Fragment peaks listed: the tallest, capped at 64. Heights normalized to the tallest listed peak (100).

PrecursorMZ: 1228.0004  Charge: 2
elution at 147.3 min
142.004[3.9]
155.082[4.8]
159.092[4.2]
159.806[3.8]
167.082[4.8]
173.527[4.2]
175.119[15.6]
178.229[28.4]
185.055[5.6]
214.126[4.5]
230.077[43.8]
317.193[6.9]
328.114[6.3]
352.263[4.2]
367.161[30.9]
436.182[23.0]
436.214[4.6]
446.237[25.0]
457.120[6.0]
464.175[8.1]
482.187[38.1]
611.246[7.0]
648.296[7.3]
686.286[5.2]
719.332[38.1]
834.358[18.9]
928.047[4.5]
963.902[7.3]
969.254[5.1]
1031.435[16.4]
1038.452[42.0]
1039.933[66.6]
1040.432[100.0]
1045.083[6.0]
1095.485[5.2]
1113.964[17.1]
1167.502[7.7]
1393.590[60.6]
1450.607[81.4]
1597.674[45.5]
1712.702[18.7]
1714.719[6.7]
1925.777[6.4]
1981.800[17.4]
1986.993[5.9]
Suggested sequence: DNFPGPDDFGPEEGFDASDEAAR - high
PTMs: none | Elemental formula: C105H143N27O42 | Calculated monoisotopic mass: 2453.9884 Da | Mass error: -0.9 ppm | Protein: pre-mRNA 3' end processing protein WDR33 (Wdr33, Q8K4P0) | Residues: 1115-1137 | Taxon: Mus musculus | Residues whose order the peaks leave open: D1-N2, G5-D7, P11-E13, G14-F15, S18-D19
Fragment annotation: 155.082 [internal PG]; 175.119 [y1]; 230.077 [b2]; 317.193 [y3]; 328.114 [internal PDD]; 367.161 [internal PGPD]; 446.237 [y4]; 482.187 [internal PGPDD]; 611.246 [b6-NH3]; 648.296 [y6]; 719.332 [y7]; 834.358 [y8]; 1038.452 [y10]; 1039.933 [y20++]; 1040.432 [y20++ isotope]; 1393.590 [y13]; 1450.607 [y14]; 1597.674 [y15]; 1712.702 [y16]; 1981.800 [y19]

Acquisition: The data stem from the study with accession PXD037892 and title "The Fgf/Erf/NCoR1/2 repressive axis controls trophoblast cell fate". In terms of species, the sample is from Mus musculus. The study asks how Fgf/Erk signalling inhibition in mouse trophoblast stem cells turns the repressor Erf into a partner of the NCoR1/2 co-repressor complex to drive differentiation. Flag-tagged Erf or Tbl1x was pulled down from nuclear extracts of PD0325901-treated cells and interactors were identified by mass spectrometry. These two runs are Tbl1x-3xFlag pull-downs after PD treatment. Digestion of the proteins employed trypsin. Fragmentation type: HCD.